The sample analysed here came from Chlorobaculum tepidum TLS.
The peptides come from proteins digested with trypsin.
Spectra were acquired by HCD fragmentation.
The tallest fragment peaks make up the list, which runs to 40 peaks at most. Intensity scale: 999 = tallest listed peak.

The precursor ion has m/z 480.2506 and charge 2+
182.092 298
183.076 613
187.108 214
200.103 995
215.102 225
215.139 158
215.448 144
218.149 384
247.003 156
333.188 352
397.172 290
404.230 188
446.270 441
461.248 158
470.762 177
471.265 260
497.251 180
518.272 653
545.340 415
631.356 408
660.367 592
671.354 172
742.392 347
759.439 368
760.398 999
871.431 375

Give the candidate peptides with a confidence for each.
AQELGGWAK - 0.99

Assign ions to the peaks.
182.09 [b2-H2O], 183.08 [b2-NH3], 200.10 [b2], 218.15 [y2], 404.23 [y3], 461.25 [y4], 518.27 [y5], 631.36 [y6], 742.39 [y7-H2O], 760.40 [y7], 871.43 [y8-NH3]

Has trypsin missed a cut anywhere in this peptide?
Count: 0.

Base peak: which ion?
You are looking at y7 at m/z 760.398, which corresponds to the last 7 residues (ELGGWAK), charge 1+.